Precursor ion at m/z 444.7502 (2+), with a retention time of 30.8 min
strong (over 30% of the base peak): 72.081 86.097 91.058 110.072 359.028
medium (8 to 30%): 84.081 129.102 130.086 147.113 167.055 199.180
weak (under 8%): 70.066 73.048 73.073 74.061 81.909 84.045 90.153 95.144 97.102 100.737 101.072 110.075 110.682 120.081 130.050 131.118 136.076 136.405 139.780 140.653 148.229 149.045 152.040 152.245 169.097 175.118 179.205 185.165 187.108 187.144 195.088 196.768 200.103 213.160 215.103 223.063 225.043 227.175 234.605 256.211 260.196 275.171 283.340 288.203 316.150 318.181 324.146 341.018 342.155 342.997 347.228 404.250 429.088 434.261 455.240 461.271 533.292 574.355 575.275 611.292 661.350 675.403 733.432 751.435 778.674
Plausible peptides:
#1 HGFISSLK, near certain, 99%
PTMs: none
Elemental formula: C41H65N11O11
Calculated mass: 887.4865 Da
Precursor error: -0.7 ppm
Share of listed intensity explained: 34%
Bond coverage: 7 of 7
Protein match: SEC23 interacting protein (sec23ip, A0A8C4E8B8)
Taxon: Dicentrarchus labrax
Residues whose order the peaks leave open: none
Assignments: 84.081 (Imm-K-NH3) | 86.097 (Imm-L/I) | 110.072 (Imm-H) | 120.081 (Imm-F) | 129.102 (y1-H2O) | 130.086 (y1-NH3) | 147.113 (y1) | 195.088 (b2) | 260.196 (y2) | 318.181 (internal GFI) | 324.146 (b3-H2O) | 342.155 (b3) | 347.228 (y3) | 434.261 (y4) | 455.240 (b4) | 611.292 (b6-H2O) | 751.435 (y7)

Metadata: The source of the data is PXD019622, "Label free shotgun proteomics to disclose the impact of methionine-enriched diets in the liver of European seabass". Organism(s): Dicentrarchus labrax. Experimental condition: material: liver; time: 85 days of feeding. Proteolytic enzyme: trypsin. The measurements were made on Q Exactive.